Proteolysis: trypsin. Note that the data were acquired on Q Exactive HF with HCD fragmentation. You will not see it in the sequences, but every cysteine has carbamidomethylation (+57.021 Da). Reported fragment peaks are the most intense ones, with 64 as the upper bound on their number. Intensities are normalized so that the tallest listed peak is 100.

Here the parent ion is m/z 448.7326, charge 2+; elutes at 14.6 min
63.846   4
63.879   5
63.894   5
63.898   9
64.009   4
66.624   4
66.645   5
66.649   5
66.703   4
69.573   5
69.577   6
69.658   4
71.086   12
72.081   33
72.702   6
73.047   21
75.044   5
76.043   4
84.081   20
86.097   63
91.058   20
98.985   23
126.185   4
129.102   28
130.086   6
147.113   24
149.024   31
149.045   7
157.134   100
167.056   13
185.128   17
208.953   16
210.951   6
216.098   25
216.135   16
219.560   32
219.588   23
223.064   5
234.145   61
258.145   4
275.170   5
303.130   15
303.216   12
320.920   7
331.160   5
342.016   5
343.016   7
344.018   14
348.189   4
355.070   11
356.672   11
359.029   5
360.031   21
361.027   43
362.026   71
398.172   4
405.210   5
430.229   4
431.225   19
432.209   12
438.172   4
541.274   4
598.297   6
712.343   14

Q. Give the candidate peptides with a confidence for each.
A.
1. AINGHEQK: 0.99

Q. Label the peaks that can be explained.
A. 147.11 (y1), 275.17 (y2), 541.27 (y4), 598.30 (y5), 712.34 (y6), 356.67 (y6 2+), 185.13 (b2), 129.10 (y1-H2O), 130.09 (y1-NH3), 258.15 (y2-NH3), 157.13 (a2), 438.17 (int(NGHE)), 84.08 (Imm-K-NH3), 86.10 (Imm-L/I)

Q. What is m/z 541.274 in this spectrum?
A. The ion at m/z 541.274 is y4, corresponding to the last 4 residues (HEQK), charge 1+.

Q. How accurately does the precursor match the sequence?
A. The calculated value is m/z 448.7329, and the resulting error is -0.6 ppm.

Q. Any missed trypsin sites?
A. None.

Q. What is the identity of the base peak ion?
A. m/z 157.134, ion a2, the first 2 residues (AI), charge 1+, minus CO.